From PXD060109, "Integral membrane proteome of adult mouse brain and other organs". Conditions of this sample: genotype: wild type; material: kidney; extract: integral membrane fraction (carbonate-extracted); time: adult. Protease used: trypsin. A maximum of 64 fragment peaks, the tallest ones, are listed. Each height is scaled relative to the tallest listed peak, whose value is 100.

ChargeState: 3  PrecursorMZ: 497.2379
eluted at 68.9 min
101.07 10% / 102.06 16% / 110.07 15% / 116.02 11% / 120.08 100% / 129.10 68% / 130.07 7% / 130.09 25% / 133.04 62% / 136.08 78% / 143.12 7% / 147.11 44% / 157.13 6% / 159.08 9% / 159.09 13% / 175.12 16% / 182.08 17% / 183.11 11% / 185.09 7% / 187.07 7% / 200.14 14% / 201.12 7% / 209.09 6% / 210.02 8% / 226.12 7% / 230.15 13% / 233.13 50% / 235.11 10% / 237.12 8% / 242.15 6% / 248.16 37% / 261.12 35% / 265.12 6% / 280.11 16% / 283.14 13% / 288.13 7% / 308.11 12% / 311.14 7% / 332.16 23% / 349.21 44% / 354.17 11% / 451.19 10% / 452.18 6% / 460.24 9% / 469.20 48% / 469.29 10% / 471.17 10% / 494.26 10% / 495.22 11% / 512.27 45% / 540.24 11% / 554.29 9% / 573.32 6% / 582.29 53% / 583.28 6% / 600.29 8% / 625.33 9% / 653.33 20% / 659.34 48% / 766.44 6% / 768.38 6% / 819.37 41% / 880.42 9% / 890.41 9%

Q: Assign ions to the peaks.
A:
y1 +K	147.11
y2 +T	248.16
y3 +T	349.21
y4 +Y	512.27
y5 +F	659.34
y6 +C(+57.02)	819.37
y7 +A	890.41
b5	600.29
y1-H2O	129.10
y1-NH3	130.09
y2-H2O	230.15
y4-H2O	494.26
b3-H2O	354.17
b4-H2O	469.20
b4-H2O++	235.11
b5-H2O	582.29
b6-H2O	653.33
a1	102.06
int(YT-CO)	237.12
int(YT)	265.12
int(C(+57.02)F-CO)	280.11
int(FY-CO)	283.14
int(C(+57.02)F)	308.11
int(FY)	311.14
int(C(+57.02)FY)	471.17
imm. F	120.08
imm. C(cam)	133.04
imm. Y	136.08

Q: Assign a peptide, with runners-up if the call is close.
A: ENKDLAC(+57.02)FYTTK 99%

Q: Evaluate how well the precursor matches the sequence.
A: The deviation from the calculated m/z of 497.2379 is 0.0 ppm.

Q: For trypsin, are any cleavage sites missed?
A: Yes: after K3 (1 in all).

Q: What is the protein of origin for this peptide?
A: DnaJ heat shock protein family (Hsp40) member C13 (Dnajc13, D4AFX7), residues 6 to 17.